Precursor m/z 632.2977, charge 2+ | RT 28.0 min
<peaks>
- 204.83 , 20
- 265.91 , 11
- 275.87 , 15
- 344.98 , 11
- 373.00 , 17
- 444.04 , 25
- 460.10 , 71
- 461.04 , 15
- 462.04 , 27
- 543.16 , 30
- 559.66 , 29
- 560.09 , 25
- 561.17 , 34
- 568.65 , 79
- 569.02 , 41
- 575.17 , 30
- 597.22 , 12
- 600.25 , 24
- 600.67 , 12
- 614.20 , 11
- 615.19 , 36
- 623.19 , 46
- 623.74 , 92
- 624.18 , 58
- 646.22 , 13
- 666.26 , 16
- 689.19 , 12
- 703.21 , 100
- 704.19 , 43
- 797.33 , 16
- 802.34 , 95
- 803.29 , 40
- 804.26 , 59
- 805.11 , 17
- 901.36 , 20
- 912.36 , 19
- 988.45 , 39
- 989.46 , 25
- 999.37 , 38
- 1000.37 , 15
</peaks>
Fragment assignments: 460.10: y4, 575.17: y5 +D, 646.22: y6 +A, 703.21: y7 +G, 802.34: y8 +V, 988.45: y10 +SV, 204.83: b2 +M[Oxidation]G, 462.04: b5 +ASV, 561.17: b6 +V, 689.19: b8 +GA, 804.26: b9 +D, 344.98: b4-H2O, 444.04: b5-H2O, 543.16: b6-H2O, 600.25: b7-H2O, 275.87: b3 or y2, 901.36: y9 or b10, 623.19: prec-H2O²⁺, 624.18: prec-NH3²⁺, 461.04: y4 M+1, 704.19: y7 M+1, 803.29: y8 M+1, 805.11: b9 M+1, 989.46: y10 M+1
Ranked matches:
1. M[Oxidation]GASVVGADPSEK: 0.99
Theoretical neutral mass: 1262.5813 Da; Error: -0.3 ppm; Share of listed intensity explained: 65%

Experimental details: This one is from Rhizobium cf. leguminosarum. Sample conditions: material: whole cell lysate; treatment: sulfoquinovose. The proteins had been digested by trypsin. MS instrument: LTQ Orbitrap Elite | fragmentation: CID. Fragments were measured at unit resolution, so match them within 0.5 m/z.